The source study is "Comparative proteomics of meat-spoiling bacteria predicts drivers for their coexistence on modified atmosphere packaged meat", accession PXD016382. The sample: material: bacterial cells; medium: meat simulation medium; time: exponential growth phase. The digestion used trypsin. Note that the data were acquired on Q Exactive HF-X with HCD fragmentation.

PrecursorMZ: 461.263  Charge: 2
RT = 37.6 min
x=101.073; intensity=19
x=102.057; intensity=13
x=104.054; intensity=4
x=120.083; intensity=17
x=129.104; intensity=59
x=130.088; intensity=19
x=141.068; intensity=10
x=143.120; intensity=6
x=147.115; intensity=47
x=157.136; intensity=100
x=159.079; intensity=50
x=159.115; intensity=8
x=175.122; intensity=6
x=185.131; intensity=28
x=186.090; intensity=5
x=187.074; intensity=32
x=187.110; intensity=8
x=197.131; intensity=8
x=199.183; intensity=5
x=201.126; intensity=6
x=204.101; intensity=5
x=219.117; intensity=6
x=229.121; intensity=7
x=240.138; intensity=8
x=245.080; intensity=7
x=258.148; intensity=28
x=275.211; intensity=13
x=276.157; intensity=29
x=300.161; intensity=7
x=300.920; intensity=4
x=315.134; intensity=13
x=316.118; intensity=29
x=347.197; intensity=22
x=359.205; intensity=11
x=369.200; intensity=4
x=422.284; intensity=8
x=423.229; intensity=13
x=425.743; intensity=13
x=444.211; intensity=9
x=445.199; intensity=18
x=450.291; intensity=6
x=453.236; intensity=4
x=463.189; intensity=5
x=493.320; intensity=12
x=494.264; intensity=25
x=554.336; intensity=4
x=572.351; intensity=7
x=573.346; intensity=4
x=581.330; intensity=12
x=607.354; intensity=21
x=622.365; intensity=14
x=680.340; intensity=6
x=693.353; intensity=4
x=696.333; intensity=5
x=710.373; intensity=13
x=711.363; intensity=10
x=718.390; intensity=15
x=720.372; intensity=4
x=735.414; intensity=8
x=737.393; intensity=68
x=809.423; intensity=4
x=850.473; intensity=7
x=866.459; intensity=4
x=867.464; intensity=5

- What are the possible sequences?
  ALDEAFKK [very high]

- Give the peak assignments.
  147.115: y1
275.211: y2
422.284: y3
493.320: y4
622.365: y5
737.393: y6
369.200: y6²⁺
850.473: y7
425.743: y7²⁺
185.131: b2
300.161: b3
129.104: y1-H2O
130.088: y1-NH3
720.372: y6-NH3
157.136: a2
316.118: DEA internal
463.189: DEAF internal
102.057: imm E
120.083: imm F

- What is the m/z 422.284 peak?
  Ion: y3. m/z: 422.284. Corresponds to the last 3 residues (FKK), charge 1+.

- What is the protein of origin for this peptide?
  Trigger factor (tig, A0A1D2L5E3, Brochothrix thermosphacta), residues 27 to 34.

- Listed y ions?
  y1, y2, y3, y4, y5, y6 and y7.

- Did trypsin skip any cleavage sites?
  After K7; 1 in total.